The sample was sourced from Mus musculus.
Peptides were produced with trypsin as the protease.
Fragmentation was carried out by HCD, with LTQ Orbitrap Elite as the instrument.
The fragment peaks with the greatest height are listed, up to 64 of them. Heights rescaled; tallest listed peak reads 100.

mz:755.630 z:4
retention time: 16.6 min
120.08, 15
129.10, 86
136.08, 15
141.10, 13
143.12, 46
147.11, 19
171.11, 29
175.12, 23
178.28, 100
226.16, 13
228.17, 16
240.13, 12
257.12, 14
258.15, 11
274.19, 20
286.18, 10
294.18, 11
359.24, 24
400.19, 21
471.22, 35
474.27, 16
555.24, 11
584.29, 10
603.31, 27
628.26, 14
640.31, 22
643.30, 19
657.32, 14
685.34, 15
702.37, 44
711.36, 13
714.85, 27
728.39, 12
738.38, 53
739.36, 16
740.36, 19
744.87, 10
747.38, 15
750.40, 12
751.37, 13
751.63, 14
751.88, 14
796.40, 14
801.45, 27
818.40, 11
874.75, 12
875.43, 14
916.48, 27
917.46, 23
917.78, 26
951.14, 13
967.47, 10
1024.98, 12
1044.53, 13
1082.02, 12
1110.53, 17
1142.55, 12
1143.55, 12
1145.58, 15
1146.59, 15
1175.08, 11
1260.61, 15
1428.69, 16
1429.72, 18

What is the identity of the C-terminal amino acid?
Arginine (R)

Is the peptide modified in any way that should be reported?
The answer is no.

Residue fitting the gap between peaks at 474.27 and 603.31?
They sit 129.04 apart, and that matches glutamate (E) (residue mass 129.04).

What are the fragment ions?
y1 175.12, y3 359.24, y4 474.27, y5 603.31, y6 702.37, y7 801.45, y8 916.48, y9 1044.53, y10 1145.58, y11 1260.61, y13 1428.69, y13^2 714.85, y20^2 1082.02, y22^2 1175.08, y25^3 874.75, y26^3 917.46, b2 171.11, b16^2 796.40, b22^3 740.36, y6-17 685.34, y12-18^2 657.32, y19-17^2 1024.98, a2 143.12, precursor-17^4 751.37, internal PADTQD 628.26, precursor-17^4 M+1 751.63, precursor-17^4 M+2 751.88, y10 M+1 1146.59

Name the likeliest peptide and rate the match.
AVVKEGSVSPKEDGAHPADTQDVVEDALR (confidence 0.99)

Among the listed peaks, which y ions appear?
y1, y3, y4, y5, y6, y7, y8, y9, y10, y11, y13, y20, y22, y25 and y26.

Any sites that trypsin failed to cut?
2, on the C-terminal side of K4 and K11.